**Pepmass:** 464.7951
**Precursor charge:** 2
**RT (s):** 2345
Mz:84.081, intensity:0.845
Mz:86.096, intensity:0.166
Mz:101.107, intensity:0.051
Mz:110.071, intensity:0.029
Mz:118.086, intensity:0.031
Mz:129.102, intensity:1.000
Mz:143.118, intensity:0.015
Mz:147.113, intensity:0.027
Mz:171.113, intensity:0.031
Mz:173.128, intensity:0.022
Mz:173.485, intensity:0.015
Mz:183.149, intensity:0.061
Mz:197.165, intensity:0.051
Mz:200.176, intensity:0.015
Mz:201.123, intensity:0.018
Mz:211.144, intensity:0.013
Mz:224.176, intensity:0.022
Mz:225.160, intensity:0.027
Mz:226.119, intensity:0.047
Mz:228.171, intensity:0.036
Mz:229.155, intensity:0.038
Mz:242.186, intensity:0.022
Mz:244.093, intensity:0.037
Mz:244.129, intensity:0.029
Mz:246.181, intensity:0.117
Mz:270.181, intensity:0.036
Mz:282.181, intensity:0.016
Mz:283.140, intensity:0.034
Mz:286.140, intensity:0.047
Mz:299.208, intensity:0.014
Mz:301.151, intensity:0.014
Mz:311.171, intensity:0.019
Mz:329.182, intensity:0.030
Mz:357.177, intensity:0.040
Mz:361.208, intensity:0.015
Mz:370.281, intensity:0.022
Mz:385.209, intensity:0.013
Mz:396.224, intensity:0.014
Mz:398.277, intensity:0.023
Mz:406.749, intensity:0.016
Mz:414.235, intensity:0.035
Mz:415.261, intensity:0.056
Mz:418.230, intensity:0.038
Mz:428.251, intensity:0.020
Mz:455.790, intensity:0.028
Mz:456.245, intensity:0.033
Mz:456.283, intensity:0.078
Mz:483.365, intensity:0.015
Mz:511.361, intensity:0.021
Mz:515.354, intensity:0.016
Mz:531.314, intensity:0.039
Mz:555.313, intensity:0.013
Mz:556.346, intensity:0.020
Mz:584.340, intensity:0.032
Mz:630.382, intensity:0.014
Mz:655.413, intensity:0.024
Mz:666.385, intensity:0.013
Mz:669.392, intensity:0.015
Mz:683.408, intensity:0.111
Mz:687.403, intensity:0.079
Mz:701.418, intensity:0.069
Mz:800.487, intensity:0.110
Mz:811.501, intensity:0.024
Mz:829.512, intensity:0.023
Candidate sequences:
  KLGVIGDKV | near certain
Chemical formula: C42H77N11O12
Monoisotopic mass: 927.5753 Da
Mass error: +0.4 ppm
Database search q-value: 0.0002
Source protein: Cation-independent mannose-6-phosphate receptor (IGF2R, P11717)
Taxon: Homo sapiens
Ion assignments:
* 118.086 = y1
* 246.181 = y2
* 361.208 = y3
* 418.230 = y4
* 531.314 = y5
* 630.382 = y6
* 687.403 = y7
* 800.487 = y8
* 242.186 = b2
* 299.208 = b3
* 398.277 = b4
* 511.361 = b5
* 683.408 = b7
* 811.501 = b8
* 229.155 = y2-NH3
* 669.392 = y7-H2O
* 224.176 = b2-H2O
* 225.160 = b2-NH3
* 282.181 = b3-NH3
* 666.385 = b7-NH3
* 101.107 = a1
* 370.281 = a4
* 483.365 = a5
* 655.413 = a7
* 455.790 = prec-H2O(2+)
* 456.283 = prec-NH3(2+)
* 270.181 = int. LGV
* 286.140 = int. IGD
* 301.151 = int. GDK
* 385.209 = int. VIGD
* 84.081 = immonium K-NH3
* 86.096 = immonium L/I
Probable co-eluting peptide: KVADGLVKV, 2+, precursor 464.80. Ions: b2 228.171, b4 414.235, y5 515.354, b6 584.340, y7 701.418

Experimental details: organism=Homo sapiens. These are peptides measured without any protease digest. Measured on Orbitrap Fusion (HCD).